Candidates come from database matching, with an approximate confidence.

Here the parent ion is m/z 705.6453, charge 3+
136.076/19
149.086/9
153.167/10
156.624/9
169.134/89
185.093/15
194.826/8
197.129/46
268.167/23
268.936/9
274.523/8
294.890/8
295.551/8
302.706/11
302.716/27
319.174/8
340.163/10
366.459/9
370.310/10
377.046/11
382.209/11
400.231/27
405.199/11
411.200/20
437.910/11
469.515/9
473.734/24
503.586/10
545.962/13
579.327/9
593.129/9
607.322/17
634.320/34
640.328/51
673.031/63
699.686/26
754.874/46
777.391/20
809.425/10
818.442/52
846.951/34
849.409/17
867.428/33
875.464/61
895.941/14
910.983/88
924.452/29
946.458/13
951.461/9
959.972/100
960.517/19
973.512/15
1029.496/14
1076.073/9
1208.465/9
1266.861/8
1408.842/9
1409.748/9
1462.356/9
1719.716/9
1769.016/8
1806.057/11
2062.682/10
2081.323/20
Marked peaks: y3 +GSR (319.174), y6 +SLD (634.320), y8 +SQ (849.409), y9 +P (946.458), y9++ (473.734), b2 +SP (185.093), y10-H3PO4 (1029.496), y14-H3PO4 (1409.748), b10-H3PO4 (777.391)
Best hit: SPS(ph)GGAAGPLLT(ph)PSQSLDGSR (0.55); S(ph)PSGGAAGPLLT(ph)PSQSLDGSR (0.35)
Positional isomers that this scan does not fully resolve.
Protein match: BTB/POZ domain-containing protein KCTD12 (KCTD12, Q96CX2) | Residues: 185-205 | Species: Homo sapiens | Neutral mass: 2113.914 Da

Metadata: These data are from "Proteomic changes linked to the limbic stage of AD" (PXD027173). The sample under study is from Homo sapiens. Experimental condition: material: brain tissue, perirhinal cortex; clinical group: Alzheimer's disease (Braak stage III-IV); extract: Fe(III)-IMAC phosphopeptide enrichment. The digestion used trypsin. Tandem mass spectra were obtained on Q Exactive HF by means of HCD fragmentation.